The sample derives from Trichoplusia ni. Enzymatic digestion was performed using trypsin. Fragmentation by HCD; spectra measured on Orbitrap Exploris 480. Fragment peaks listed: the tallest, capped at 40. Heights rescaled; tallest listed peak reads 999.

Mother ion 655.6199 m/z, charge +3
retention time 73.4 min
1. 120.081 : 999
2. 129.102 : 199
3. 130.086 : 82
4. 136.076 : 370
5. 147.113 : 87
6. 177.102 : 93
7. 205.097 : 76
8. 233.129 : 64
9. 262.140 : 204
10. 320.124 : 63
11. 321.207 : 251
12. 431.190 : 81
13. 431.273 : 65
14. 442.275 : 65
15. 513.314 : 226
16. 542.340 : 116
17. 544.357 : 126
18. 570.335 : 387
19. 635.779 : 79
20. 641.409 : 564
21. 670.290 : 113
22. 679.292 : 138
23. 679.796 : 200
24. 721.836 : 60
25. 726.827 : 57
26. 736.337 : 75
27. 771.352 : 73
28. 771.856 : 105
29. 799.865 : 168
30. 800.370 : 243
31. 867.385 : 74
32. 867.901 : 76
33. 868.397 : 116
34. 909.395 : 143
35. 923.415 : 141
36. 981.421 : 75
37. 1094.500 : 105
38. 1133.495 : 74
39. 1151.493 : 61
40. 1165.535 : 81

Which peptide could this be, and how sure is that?
  FGDLDDHALNAEEEFDK (confidence 99%)

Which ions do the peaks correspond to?
147.113 is y1, 262.140 is y2, 981.421 is y8, 1094.500 is y9, 1165.535 is y10, 909.395 is y16 2+, 205.097 is b2, 320.124 is b3, 129.102 is y1-H2O, 130.086 is y1-NH3, 177.102 is a2, 120.081 is imm F

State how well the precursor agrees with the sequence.
That is an error of -2.9 ppm, since the calculated m/z is 655.6218.

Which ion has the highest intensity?
mz=120.081; ion=imm F; description=the immonium ion of phenylalanine